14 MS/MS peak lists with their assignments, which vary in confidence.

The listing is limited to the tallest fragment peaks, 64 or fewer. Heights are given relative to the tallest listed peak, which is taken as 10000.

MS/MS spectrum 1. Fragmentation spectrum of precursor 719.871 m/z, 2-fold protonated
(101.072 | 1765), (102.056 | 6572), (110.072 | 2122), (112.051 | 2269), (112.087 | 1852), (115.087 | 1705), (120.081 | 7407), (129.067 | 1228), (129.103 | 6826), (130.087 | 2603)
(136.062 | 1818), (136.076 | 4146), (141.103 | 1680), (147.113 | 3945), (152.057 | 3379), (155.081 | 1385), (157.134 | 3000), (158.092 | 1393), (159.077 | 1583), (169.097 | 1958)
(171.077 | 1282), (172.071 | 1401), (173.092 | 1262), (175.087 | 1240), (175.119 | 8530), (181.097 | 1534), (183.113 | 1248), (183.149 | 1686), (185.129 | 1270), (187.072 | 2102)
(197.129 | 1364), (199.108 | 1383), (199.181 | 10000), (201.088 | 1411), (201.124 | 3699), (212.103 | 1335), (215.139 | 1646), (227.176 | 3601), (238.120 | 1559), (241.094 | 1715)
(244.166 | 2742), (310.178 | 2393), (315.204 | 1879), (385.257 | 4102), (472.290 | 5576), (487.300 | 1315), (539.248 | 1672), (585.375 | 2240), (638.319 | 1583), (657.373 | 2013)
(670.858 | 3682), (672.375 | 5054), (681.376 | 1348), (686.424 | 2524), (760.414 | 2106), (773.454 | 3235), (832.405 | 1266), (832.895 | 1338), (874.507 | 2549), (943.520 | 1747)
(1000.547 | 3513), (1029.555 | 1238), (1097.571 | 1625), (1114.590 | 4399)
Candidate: LLNGS(+79.97)TSTLSPLR [0.95]
Mods: phosphorylation on S5; Protein match: Vacuolar segregation protein pep7 (NCU07584, Q7SBH2); Residues whose order the peaks leave open: N3-S5, P11-L12
Labelled peaks:
immonium R-NH3: 112.087
y1-NH3: 158.092
y1: 175.119
a2: 199.181
b2: 227.176
y3: 385.257
y4: 472.290
y5: 585.375
y6: 686.424
y7: 773.454
y8: 874.507
y9-H3PO4: 943.520
y10-H3PO4: 1000.547
y11-H3PO4: 1114.590

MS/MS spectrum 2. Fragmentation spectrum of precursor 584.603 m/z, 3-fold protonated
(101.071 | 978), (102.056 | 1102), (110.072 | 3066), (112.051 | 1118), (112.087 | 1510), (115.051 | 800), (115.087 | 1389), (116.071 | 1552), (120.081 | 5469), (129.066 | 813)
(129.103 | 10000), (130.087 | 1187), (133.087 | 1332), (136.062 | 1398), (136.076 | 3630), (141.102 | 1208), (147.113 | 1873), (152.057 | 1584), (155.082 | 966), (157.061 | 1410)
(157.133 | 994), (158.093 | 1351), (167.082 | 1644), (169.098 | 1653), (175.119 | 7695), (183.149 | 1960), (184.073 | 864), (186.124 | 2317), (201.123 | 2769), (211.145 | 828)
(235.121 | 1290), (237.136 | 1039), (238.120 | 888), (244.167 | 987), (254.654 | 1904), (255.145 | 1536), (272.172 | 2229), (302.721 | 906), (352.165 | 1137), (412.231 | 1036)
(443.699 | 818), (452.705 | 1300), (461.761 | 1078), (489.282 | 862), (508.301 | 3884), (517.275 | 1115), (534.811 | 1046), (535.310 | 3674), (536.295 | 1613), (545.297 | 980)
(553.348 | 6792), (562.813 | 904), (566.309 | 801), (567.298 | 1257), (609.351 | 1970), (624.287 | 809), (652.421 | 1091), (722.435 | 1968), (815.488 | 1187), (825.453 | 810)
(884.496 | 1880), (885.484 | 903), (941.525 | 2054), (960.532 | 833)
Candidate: SS(+79.97)AGRNS(+79.97)PLLTPHVR [0.50]; else S(+79.97)SAGRNS(+79.97)PLLTPHVR [0.40]
Too few site-determining ions to place the modification firmly.
Protein match: non-specific serine/threonine protein kinase (stk-30, Q7RX41)
Labelled peaks (best match):
immonium H: 110.072
immonium R-NH3: 112.087
b2-H3PO4: 157.061
y1-NH3: 158.093
y1: 175.119
y4(2+): 254.654
y4: 508.301
y5: 609.351
y6: 722.435

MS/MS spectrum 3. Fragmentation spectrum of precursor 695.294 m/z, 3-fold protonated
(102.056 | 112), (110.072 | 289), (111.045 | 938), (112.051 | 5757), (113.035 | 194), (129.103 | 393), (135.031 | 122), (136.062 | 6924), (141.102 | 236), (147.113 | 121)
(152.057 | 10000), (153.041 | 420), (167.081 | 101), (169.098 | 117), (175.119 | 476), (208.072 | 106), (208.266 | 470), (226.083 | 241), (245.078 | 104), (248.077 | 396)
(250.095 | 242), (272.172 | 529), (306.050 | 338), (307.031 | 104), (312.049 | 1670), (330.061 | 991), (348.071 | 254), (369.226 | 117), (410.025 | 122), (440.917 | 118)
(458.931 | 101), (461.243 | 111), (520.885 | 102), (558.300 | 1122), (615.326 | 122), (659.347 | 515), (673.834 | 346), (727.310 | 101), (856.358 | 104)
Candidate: RQGSNS(+79.97)DEDENLTPAQSR [0.45]; else RQGS(+79.97)NSDEDENLTPAQSR [0.45]
Too few site-determining ions to place the modification firmly.
Protein match: BZIP transcription factor (NCU01994, V5IQK5)
Labelled peaks (best match):
immonium E: 102.056
y1: 175.119
y4: 461.243
y5: 558.300
y6: 659.347
b7-H3PO4: 727.310
b8-H3PO4: 856.358

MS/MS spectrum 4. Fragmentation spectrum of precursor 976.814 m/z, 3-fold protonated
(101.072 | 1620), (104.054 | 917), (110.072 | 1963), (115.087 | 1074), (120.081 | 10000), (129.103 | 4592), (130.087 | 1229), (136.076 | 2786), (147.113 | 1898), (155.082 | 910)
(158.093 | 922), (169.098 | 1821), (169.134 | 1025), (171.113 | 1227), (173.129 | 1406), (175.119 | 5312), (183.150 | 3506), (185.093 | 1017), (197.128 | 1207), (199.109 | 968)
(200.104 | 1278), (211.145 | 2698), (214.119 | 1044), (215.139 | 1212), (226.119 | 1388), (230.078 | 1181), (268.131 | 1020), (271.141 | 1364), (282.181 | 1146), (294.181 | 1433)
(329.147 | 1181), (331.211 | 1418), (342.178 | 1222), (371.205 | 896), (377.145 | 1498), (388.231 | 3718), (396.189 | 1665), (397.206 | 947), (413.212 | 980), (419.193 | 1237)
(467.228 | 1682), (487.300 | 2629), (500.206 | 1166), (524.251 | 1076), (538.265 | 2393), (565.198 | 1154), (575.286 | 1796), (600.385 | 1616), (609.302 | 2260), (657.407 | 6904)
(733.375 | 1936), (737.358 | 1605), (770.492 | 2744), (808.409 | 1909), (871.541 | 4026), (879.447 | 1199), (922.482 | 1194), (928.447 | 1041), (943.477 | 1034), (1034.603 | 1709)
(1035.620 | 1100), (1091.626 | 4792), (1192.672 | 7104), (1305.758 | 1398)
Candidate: SPT(+79.97)QAAAQAAGNVNDFITGYTLGLVGGVR [0.65]; else S(+79.97)PTQAAAQAAGNVNDFITGYTLGLVGGVR [0.35]
Too few site-determining ions to place the modification firmly.
Protein match: choline-phosphate cytidylyltransferase (NCU03880, Q7RXH0)
Labelled peaks (best match):
immonium Q: 101.072
immonium F: 120.081
immonium Y: 136.076
y1-NH3: 158.093
int(LG): 171.113
y1: 175.119
b2: 185.093
int(IT-H2O): 197.128
int(QA): 200.104
int(NV): 214.119
int(IT): 215.139
int(ND): 230.078
b3-H3PO4: 268.131
int(QAA): 271.141
int(VND): 329.147
y3: 331.211
int(QAAA): 342.178
y4-NH3: 371.205
int(NDF): 377.145
y4: 388.231
b4-H3PO4: 396.189
b5-H3PO4: 467.228
y5: 487.300
b6-H3PO4: 538.265
b5: 565.198
y6: 600.385
b7-H3PO4: 609.302
y7: 657.407
b8-H3PO4: 737.358
y8: 770.492
y9: 871.541
y10: 1034.603
y11: 1091.626
y12: 1192.672
y13: 1305.758

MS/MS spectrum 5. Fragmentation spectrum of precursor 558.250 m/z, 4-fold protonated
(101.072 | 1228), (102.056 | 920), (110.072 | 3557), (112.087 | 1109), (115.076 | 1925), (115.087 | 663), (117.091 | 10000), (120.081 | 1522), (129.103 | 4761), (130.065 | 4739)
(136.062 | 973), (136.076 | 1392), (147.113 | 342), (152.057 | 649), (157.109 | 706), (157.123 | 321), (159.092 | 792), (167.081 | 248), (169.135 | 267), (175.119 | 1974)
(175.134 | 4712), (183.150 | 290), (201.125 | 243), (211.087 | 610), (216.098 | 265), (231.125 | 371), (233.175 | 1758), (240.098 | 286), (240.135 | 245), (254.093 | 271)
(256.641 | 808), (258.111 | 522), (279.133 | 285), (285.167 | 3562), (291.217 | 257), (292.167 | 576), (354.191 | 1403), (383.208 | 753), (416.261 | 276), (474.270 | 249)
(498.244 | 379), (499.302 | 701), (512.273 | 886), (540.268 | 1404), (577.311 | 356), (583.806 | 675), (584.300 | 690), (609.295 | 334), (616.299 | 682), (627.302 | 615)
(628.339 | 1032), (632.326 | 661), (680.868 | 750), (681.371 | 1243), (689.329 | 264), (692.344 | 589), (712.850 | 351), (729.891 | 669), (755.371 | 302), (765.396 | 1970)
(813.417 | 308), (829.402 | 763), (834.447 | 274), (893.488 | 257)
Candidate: RQS(+79.97)WSQEQYKHEM(+15.99)QLR [0.95]
Mods: phosphorylation on S3 and oxidation on M13; Protein match: Uncharacterized protein (NCU11323, A7UWT3); Residues whose order the peaks leave open: R1-Q2, S3-Q6, E7-K10, E12-M13, Q14-L15
Labelled peaks:
immonium Q: 101.072
immonium E: 102.056
immonium H: 110.072
immonium R-NH3: 112.087
immonium Y: 136.076
y1-H2O: 157.109
immonium W: 159.092
y1: 175.119
b2: 285.167
b3-H3PO4: 354.191
y3: 416.261
y4-CH4SO: 499.302
b4-H3PO4: 540.268
y9-NH3(2+): 616.299
b5-H3PO4: 627.302
y5-CH4SO: 628.339
y10(2+): 689.329
y5: 692.344
b6-H3PO4: 755.371
y6-CH4SO: 765.396
y6: 829.402

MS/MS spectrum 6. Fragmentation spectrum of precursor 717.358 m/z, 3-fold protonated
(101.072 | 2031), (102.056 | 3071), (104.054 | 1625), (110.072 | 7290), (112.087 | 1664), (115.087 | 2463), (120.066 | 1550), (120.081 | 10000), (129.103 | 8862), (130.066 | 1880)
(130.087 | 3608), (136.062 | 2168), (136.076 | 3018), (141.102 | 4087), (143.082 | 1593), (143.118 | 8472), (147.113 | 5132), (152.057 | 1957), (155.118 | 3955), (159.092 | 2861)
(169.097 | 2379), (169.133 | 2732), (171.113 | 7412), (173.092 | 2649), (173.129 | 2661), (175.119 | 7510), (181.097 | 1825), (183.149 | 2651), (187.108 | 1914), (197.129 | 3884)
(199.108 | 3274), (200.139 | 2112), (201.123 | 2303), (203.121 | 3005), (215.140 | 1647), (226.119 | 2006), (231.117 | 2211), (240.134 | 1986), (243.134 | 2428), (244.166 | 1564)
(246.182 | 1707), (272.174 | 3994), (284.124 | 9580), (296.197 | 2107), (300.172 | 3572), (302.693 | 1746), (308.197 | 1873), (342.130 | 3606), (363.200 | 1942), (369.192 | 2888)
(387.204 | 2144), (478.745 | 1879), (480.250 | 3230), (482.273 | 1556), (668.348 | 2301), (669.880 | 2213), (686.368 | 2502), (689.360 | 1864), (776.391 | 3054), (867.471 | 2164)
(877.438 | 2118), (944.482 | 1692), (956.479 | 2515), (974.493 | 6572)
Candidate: LWSLPADPVVPTSGS(+79.97)SITSR [0.45]; else LWSLPADPVVPTSGSS(+79.97)ITSR [0.40]
Too few site-determining ions to place the modification firmly.
Protein match: WD repeat protein (NCU06039, Q7S4E6)
Labelled peaks (best match):
immonium R-NH3: 112.087
immonium W: 159.092
y1: 175.119
a2: 272.174
b2: 300.172
y3: 363.200
b3-H2O: 369.192
b3: 387.204
b4-H2O: 482.273
y7-H3PO4: 689.360
y8-H3PO4: 776.391
y9-H3PO4: 877.438
y10-H3PO4: 974.493

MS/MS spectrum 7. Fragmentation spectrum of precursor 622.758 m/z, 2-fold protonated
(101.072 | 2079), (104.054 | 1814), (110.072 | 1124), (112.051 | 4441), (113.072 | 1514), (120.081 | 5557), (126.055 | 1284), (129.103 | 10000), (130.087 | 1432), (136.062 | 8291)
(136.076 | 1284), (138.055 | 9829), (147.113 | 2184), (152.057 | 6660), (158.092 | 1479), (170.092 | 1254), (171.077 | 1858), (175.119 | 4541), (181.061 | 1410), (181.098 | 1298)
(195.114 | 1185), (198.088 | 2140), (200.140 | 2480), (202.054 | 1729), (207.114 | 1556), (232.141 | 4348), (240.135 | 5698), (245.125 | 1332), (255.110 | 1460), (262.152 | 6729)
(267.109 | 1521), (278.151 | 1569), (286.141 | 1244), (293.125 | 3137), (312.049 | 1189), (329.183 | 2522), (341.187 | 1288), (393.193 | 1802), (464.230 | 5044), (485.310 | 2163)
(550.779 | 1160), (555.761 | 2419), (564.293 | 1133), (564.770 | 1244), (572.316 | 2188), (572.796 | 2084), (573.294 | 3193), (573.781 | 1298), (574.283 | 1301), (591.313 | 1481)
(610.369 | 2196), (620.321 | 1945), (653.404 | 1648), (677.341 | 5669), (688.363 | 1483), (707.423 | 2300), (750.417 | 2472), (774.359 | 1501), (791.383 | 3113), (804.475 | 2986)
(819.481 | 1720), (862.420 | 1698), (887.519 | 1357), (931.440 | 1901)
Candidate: QSS(+79.97)ANGGVAMSR [0.70]; else QS(+79.97)SANGGVAMSR [0.30]
Too few site-determining ions to place the modification firmly.
Protein match: Nif-specific regulatory protein (NCU01599, F5HHR7)
Labelled peaks (best match):
a1: 101.072
immonium M: 104.054
y1-NH3: 158.092
y1: 175.119
b2-H2O: 198.088
y2-NH3: 245.125
y2: 262.152
y3: 393.193
y4: 464.230
y6: 620.321
y7: 677.341
y8-NH3: 774.359
y8: 791.383
y9: 862.420
y10-H3PO4: 931.440

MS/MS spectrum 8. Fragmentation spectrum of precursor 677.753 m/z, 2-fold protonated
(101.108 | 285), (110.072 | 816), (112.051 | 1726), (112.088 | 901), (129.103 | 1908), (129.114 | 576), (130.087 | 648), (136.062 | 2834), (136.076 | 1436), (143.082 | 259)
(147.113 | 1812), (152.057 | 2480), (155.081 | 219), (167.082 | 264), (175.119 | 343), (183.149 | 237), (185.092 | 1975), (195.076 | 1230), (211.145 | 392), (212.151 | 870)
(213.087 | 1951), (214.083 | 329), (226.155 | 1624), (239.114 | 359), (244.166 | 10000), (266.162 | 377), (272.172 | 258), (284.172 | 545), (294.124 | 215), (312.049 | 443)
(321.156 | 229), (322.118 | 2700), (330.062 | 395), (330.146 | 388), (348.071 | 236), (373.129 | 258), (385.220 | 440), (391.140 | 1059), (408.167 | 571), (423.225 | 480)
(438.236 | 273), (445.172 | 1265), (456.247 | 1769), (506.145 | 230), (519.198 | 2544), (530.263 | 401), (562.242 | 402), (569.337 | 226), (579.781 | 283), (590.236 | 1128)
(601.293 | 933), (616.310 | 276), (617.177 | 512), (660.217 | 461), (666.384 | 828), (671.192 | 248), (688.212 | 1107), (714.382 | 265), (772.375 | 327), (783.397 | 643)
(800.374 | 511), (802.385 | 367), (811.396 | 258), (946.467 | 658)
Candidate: (+42.01)-S(+79.97)TYS(+79.97)LSETHK [0.55]; else (+42.01)-ST(+79.97)YS(+79.97)LSETHK [0.40]
Too few site-determining ions to place the modification firmly.
Protein match: Serine hydroxymethyltransferase, cytosolic (for, P34898)
Labelled peaks (best match):
immonium K: 101.108
immonium H: 110.072
y1-H2O: 129.103
y1-NH3: 130.087
immonium Y: 136.076
y1: 147.113
b2-H3PO4: 213.087
y2-H2O: 266.162
y2: 284.172
y3: 385.220
y5: 601.293
y6: 714.382
y7-H3PO4: 783.397
y8-H3PO4: 946.467

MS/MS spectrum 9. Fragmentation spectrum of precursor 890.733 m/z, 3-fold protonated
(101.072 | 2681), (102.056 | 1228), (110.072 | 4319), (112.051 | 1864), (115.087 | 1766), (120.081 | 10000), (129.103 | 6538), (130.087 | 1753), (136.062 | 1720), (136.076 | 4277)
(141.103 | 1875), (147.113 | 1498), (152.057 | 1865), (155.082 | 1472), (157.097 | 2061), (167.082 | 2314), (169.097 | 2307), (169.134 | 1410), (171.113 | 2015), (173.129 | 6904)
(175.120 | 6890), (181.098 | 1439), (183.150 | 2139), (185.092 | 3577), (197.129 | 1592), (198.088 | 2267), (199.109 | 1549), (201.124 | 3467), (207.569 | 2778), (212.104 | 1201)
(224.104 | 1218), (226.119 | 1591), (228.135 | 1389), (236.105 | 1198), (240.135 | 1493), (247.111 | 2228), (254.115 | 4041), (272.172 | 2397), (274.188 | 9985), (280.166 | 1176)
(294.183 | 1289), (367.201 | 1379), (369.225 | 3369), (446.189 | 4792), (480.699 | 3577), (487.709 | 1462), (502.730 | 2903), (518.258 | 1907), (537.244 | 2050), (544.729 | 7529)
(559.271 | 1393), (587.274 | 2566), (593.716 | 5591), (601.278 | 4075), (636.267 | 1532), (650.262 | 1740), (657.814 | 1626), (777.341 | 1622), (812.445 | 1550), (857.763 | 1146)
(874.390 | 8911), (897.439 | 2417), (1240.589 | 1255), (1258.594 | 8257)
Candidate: AGS(+79.97)PGSHSSSHNLLPSSLPSGDEDVR [0.60]; else AGSPGSHSSS(+79.97)HNLLPSSLPSGDEDVR [0.10]; else AGSPGS(+79.97)HSSSHNLLPSSLPSGDEDVR [0.05]; else AGSPGSHSS(+79.97)SHNLLPSSLPSGDEDVR [0.05]
Too few site-determining ions to place the modification firmly.
Labelled peaks (best match):
a2: 101.072
immonium E: 102.056
immonium H: 110.072
y1: 175.120
b3-H3PO4: 198.088
y2: 274.188
b11-H3PO4(2+): 487.709
y4: 518.258
b12-H3PO4(2+): 544.729
b12(2+): 593.716
b13-H3PO4(2+): 601.278
b13(2+): 650.262
b14-H3PO4(2+): 657.814
y7: 777.341
y8: 874.390
y12-H2O: 1240.589
y12: 1258.594

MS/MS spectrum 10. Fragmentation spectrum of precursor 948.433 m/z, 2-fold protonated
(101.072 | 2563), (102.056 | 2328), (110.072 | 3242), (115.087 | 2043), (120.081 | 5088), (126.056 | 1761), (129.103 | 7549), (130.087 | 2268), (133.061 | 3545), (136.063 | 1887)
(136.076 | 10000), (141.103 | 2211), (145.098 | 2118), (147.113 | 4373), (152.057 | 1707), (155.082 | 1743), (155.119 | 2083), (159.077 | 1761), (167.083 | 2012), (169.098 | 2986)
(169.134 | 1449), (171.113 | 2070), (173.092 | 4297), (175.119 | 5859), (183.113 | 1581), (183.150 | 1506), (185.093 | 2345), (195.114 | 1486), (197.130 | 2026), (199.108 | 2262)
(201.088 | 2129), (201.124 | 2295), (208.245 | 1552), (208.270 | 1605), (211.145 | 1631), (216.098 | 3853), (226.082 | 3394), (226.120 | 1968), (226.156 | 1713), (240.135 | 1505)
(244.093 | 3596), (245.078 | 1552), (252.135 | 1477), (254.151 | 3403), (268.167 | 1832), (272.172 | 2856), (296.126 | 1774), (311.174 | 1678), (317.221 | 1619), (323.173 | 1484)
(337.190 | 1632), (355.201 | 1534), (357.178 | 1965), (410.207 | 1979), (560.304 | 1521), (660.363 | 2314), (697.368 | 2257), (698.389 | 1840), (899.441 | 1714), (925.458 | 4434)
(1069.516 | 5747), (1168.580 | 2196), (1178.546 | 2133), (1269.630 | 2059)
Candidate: S(+79.97)SSLATTVGSPMHQDGLK [0.50]; else SSS(+79.97)LATTVGSPMHQDGLK [0.25]; else SSSLAT(+79.97)TVGSPMHQDGLK [0.15]
Too few site-determining ions to place the modification firmly.
Protein match: Ubiquitin carboxyl-terminal hydrolase 19 (NCU00398, U9W3G1)
Labelled peaks (best match):
immonium Q: 101.072
immonium H: 110.072
y1-H2O: 129.103
y1-NH3: 130.087
y1: 147.113
b3-H3PO4: 244.093
y3: 317.221
b4-H3PO4: 357.178
y5: 560.304
y6: 697.368
p-H3PO4(2+): 899.441
y8: 925.458
y10: 1069.516
y11: 1168.580
y12: 1269.630

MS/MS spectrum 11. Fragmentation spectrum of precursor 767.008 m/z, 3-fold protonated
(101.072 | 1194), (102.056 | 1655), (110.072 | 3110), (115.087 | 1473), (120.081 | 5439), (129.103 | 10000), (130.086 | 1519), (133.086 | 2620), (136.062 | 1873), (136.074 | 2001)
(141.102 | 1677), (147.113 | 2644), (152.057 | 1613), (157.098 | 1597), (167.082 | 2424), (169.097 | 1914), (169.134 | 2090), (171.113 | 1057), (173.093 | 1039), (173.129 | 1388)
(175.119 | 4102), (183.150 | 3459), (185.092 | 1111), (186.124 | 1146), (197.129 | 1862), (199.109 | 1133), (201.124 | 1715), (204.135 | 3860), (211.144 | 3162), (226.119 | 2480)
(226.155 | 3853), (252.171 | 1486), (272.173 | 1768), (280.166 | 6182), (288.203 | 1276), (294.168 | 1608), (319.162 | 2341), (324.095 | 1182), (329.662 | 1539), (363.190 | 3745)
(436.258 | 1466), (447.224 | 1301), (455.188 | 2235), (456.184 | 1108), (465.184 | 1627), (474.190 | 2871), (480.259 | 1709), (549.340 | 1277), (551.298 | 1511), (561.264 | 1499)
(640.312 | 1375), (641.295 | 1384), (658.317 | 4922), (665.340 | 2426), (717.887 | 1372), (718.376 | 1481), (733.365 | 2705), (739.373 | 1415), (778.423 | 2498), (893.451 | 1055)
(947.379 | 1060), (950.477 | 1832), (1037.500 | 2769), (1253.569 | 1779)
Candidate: RHS(+79.97)PSTSNVSESGDLNAGTFR [0.90]
Mods: phosphorylation on S3; Protein match: mitogen-activated protein kinase (mik-1, V5ILP2); Residues whose order the peaks leave open: R1-H2, S3-N8, S10-E11, G18-F20
Labelled peaks:
immonium E: 102.056
immonium H: 110.072
immonium F: 120.081
y1: 175.119
b2: 294.168
b3-H3PO4: 363.190
y8(2+): 447.224
b8-H2O(2+): 465.184
b8(2+): 474.190
y4: 480.259
y5: 551.298
y6: 665.340
y7: 778.423
y8: 893.451
b8: 947.379
y9: 950.477
y10: 1037.500
y12: 1253.569

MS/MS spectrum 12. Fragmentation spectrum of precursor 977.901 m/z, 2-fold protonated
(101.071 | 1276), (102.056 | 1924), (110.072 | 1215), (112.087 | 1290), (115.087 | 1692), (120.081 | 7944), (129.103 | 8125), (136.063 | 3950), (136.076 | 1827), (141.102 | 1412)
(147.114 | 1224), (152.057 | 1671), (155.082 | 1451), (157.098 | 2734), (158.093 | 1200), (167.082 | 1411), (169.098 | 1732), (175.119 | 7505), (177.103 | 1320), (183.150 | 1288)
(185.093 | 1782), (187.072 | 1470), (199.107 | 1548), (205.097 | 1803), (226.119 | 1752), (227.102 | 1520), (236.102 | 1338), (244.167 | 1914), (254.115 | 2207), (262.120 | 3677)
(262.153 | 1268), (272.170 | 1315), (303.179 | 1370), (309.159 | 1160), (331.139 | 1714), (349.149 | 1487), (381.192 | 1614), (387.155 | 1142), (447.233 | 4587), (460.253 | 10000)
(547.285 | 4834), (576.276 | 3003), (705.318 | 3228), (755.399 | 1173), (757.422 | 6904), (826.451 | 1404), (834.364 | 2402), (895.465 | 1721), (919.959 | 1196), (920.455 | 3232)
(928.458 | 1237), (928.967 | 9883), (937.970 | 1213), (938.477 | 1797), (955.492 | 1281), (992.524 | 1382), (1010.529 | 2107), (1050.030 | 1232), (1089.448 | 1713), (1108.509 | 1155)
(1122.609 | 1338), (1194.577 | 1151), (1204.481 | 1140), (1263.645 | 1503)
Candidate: FGGFS(+79.97)PSSPSS(+79.97)PLSPTSR [0.65]; else FGGFSPSS(+79.97)PSS(+79.97)PLSPTSR [0.20]; else FGGFSPS(+79.97)SPSS(+79.97)PLSPTSR [0.05]
Too few site-determining ions to place the modification firmly.
Protein match: Ubiquitin carboxyl-terminal hydrolase (NCU08378, V5IQ34)
Labelled peaks (best match):
immonium R-NH3: 112.087
immonium F: 120.081
y1-NH3: 158.093
y1: 175.119
a2: 177.103
b2: 205.097
b3: 262.120
y2: 262.153
y4: 460.253
y5: 547.285
y7: 757.422
y8-H3PO4: 826.451
y10-H3PO4: 1010.529
y10: 1108.509

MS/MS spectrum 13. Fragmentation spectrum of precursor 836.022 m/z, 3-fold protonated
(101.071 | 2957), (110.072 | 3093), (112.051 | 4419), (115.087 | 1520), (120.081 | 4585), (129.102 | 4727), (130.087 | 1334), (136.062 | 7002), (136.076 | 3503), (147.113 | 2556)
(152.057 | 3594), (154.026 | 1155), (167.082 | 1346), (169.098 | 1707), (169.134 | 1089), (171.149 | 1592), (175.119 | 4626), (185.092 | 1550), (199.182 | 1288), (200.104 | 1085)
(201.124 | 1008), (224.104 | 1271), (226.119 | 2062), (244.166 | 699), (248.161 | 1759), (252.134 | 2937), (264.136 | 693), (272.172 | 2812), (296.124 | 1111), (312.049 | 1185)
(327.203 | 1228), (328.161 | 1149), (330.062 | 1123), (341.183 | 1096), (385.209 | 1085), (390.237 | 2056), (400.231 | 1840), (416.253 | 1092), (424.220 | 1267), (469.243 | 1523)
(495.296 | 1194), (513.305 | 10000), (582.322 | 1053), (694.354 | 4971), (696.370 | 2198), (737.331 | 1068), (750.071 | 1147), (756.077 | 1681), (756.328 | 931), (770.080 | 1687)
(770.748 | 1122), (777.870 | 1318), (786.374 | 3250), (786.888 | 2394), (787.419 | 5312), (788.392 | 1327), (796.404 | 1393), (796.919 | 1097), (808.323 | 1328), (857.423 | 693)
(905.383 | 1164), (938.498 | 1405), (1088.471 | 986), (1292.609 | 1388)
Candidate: AST(+79.97)PDKQPPSSFM(+15.99)LENS(+79.97)PPATK [0.60]; else AS(+79.97)TPDKQPPSSFM(+15.99)LENS(+79.97)PPATK [0.20]
Too few site-determining ions to place the modification firmly.
Protein match: Actin-interacting protein (bud6, Q7RVZ1)
Labelled peaks (best match):
immonium Q: 101.071
immonium F: 120.081
y1-H2O: 129.102
y1-NH3: 130.087
y1: 147.113
y2: 248.161
int(PDK): 341.183
y4: 416.253
int(PDKQ): 469.243
y5-H2O: 495.296
y5: 513.305
y6-H3PO4: 582.322
y7-H3PO4: 696.370
b7: 808.323
b8: 905.383
y9-H3PO4: 938.498

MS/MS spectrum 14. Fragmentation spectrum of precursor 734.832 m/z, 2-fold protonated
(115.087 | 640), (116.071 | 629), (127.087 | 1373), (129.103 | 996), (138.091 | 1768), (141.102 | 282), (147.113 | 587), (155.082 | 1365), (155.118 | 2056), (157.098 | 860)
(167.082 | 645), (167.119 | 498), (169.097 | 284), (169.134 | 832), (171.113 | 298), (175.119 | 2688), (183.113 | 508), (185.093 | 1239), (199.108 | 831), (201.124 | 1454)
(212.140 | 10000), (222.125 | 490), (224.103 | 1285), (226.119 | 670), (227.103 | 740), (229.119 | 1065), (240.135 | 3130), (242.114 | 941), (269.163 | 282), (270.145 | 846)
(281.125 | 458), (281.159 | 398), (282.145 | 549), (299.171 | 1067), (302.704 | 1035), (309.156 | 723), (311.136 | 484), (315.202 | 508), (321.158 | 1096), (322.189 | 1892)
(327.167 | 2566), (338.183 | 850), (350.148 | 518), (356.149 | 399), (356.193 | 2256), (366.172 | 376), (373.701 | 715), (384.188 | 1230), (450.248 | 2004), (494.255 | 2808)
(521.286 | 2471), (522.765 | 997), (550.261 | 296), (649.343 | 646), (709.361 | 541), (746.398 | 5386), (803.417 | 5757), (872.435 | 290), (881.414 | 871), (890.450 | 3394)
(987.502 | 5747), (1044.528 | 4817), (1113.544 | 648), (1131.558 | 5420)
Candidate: GS(+79.97)ISGPSGPQAQFR [0.98]
Mods: phosphorylation on S2; Protein match: Spindle assembly checkpoint component MAD1 (NCU04428, Q7RZ46); Residues whose order the peaks leave open: G1-I3
Labelled peaks:
int(GP-CO): 127.087
int(GP): 155.082
int(PS-CO): 157.098
int(PS-H2O): 167.082
y1: 175.119
int(IS-H2O): 183.113
int(PS): 185.093
int(IS): 201.124
int(SGP-H2O): 224.103
int(PQ): 226.119
b3-H3PO4: 240.135
int(SGP): 242.114
y2: 322.189
b4-H3PO4: 327.167
b5-H3PO4: 384.188
y3: 450.248
y9(2+): 494.255
y4: 521.286
y10(2+): 522.765
y5: 649.343
y6: 746.398
y7: 803.417
y8-H2O: 872.435
y8: 890.450
y9: 987.502
y10: 1044.528
y11-H2O: 1113.544
y11: 1131.558

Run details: Source organism: Neurospora crassa. Proteins were proteolysed with trypsin. Source instrument: Q Exactive.